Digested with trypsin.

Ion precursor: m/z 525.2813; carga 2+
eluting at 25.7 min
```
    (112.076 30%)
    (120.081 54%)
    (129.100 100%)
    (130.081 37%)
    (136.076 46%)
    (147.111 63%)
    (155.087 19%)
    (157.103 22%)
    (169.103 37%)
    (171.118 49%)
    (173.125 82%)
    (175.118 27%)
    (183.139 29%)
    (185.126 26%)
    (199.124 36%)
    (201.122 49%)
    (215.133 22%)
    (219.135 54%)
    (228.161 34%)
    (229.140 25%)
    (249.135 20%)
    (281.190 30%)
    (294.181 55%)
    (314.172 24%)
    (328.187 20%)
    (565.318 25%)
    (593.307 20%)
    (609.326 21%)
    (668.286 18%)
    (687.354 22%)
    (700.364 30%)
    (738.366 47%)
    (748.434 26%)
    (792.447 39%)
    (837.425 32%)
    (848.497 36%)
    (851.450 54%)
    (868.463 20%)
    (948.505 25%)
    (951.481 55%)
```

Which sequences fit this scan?
TPLETVDFK
Probability correct: 0.99

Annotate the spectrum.
147.111	y1
294.181	y2
609.326	y5
738.366	y6
851.450	y7
948.505	y8
120.081	immonium F

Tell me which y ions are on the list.
y1, y2, y5, y6, y7 and y8.

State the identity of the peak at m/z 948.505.
m/z: 948.505 | Ion: y8 | Description: the last 8 residues (PLETVDFK), charge 1+

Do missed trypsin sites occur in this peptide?
Zero missed sites.

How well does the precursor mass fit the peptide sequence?
That is an error of +3.8 ppm, since the calculated m/z is 525.2793.